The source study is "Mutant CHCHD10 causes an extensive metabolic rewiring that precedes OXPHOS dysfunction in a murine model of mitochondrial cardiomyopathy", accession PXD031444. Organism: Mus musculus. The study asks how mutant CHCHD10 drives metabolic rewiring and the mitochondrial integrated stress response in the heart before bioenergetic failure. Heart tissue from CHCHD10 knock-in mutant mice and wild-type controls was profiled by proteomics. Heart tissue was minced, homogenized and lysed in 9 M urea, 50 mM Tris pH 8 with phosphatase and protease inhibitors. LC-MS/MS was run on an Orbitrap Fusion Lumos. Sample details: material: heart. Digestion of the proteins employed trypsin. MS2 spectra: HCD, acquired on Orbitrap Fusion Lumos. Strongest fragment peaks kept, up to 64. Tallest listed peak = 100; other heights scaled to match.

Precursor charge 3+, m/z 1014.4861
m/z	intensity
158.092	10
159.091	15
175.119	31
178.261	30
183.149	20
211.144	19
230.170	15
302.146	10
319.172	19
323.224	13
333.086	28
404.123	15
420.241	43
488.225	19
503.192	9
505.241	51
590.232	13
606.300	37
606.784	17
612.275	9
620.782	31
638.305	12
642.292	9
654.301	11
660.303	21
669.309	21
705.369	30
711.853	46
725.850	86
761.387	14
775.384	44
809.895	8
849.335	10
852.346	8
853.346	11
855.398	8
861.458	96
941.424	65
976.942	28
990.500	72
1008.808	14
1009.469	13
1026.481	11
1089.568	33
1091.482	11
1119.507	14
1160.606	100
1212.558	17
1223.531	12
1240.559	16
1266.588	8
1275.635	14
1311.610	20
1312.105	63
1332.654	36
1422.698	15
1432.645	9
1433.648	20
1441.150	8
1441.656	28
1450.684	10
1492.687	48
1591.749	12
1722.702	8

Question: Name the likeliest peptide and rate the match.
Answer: (+304.21)-DTC(+57.02)RGDSGSPLVC(+57.02)GDAVEGVVTWGSR - 0.99

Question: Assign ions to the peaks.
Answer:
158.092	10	y1-NH3
159.091	15	imm. W
175.119	31	y1
178.261	30	n/a
183.149	20	internal PL-CO
211.144	19	internal PL
230.170	15	n/a
302.146	10	y3-NH3
319.172	19	y3
323.224	13	n/a
333.086	28	internal C(+57.02)GD
404.123	15	internal C(+57.02)GDA
420.241	43	b1
488.225	19	y4-NH3
503.192	9	n/a
505.241	51	b6²⁺
590.232	13	n/a
606.300	37	y5
606.784	17	n/a
612.275	9	n/a
620.782	31	b9²⁺
638.305	12	n/a
642.292	9	internal PLVC(+57.02)GD
654.301	11	n/a
660.303	21	b10-H2O²⁺
669.309	21	b10²⁺
705.369	30	y6
711.853	46	n/a
725.850	86	b11²⁺
761.387	14	n/a
775.384	44	b12²⁺
809.895	8	n/a
849.335	10	n/a
852.346	8	n/a
853.346	11	n/a
855.398	8	b13²⁺
861.458	96	y8
941.424	65	b15²⁺
976.942	28	b16²⁺
990.500	72	y9
1008.808	14	precursor-NH3³⁺
1009.469	13	b6
1026.481	11	b17²⁺
1089.568	33	y10
1091.482	11	n/a
1119.507	14	b19²⁺
1160.606	100	y11
1212.558	17	a9
1223.531	12	b9-NH3
1240.559	16	b9
1266.588	8	n/a
1275.635	14	y12
1311.610	20	y25²⁺
1312.105	63	n/a
1332.654	36	y13
1422.698	15	a11
1432.645	9	n/a
1433.648	20	n/a
1441.150	8	n/a
1441.656	28	n/a
1450.684	10	b11
1492.687	48	y14
1591.749	12	y15
1722.702	8	n/a

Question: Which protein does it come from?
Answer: Complement factor D (Cfd, P03953), residues 203 to 228.

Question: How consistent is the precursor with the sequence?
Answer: Error +2.0 ppm vs. calculated m/z 1014.4841.

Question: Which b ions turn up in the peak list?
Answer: b1, b6, b9, b10, b11, b12, b13, b15, b16, b17 and b19.

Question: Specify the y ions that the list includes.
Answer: y1, y3, y5, y6, y8, y9, y10, y11, y12, y13, y14, y15 and y25.